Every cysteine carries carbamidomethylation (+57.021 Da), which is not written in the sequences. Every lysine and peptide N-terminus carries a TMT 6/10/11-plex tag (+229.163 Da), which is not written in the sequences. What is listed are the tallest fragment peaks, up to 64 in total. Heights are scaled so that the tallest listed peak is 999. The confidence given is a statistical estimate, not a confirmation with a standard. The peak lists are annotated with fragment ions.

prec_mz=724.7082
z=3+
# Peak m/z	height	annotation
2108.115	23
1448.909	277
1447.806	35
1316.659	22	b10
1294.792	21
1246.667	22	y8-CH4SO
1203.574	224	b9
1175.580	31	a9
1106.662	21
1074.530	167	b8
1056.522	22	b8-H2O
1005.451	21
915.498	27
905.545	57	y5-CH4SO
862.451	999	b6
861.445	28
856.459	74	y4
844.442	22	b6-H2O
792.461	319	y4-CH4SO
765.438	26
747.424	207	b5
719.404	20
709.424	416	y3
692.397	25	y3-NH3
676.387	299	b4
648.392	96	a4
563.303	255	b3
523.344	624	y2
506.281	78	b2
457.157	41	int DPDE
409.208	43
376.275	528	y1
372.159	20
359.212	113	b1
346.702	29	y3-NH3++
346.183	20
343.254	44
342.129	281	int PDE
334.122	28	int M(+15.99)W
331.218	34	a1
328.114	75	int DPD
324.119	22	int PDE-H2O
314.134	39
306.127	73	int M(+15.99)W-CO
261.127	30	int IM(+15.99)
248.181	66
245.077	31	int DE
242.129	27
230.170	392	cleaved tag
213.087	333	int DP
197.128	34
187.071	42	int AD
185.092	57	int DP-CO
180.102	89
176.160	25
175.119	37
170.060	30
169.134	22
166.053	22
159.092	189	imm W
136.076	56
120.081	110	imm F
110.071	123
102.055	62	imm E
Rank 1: EFGIADPDEIM(+15.99)WFK
Match probability: 99%
PTMs: oxidation on M11
Molecular formula: C96[13C]8H152N18[15N]2O28S
Theoretical neutral mass: 2171.1015 Da
Precursor error: +0.6 ppm
Intensity explained: 84%
Bond coverage: 12 of 13
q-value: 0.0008
Measured neutral mass: 2171.103 Da

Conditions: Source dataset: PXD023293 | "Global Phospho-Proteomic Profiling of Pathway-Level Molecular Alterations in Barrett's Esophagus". Source species: Homo sapiens. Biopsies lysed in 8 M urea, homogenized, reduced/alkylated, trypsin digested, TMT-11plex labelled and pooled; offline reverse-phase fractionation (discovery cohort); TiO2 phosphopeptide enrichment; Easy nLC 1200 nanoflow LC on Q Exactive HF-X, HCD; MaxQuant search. Peptides were produced with trypsin as the protease. The measurements were made on Q Exactive HF-X. The software merged each recognised isotope cluster into one peak at charge 1.